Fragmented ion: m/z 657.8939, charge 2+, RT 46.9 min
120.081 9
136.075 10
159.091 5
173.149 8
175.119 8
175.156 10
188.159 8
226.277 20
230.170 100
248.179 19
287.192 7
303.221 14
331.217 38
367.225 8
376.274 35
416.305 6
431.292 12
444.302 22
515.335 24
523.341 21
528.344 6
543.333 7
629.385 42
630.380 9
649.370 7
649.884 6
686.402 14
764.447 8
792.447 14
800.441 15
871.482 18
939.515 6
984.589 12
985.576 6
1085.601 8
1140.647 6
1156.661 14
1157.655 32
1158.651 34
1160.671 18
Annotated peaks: 120.08: immonium F; 136.08: immonium Y; 230.17: intact tag; 303.22: a1; 331.22: b1; 376.27: y1; 416.31: a2; 444.30: b2; 515.34: b3; 523.34: y2; 629.39: b4; 649.37: prec-NH3++; 686.40: y3; 764.45: a5; 792.45: b5; 800.44: y4; 871.48: y5; 939.52: b6; 984.59: y6
Best candidate: [TMT6plex]-TLANYFK[TMT6plex] (confidence 99%)
Mods: a TMT 6/10/11-plex tag on the N-terminus and a TMT 6/10/11-plex tag on K7
Monoisotopic mass: 1313.7749 Da
Error: -1.3 ppm
Intensity explained: 62%
Backbone bonds with an ion: 6 of 6
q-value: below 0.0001
Measured neutral mass: 1313.773 Da
Order not shown by the fragments: none

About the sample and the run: Origin (species): Homo sapiens. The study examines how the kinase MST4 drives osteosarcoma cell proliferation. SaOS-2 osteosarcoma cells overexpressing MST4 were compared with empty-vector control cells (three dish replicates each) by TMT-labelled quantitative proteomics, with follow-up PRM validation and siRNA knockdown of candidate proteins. Recorded for this sample: strain: SaOS-2; material: osteosarcoma cells; tmt mix: MST4 overexpression and empty vector control, three replicates each. Cleaved with trypsin. The fragmentation method was HCD, and the measurements were made on Orbitrap Fusion.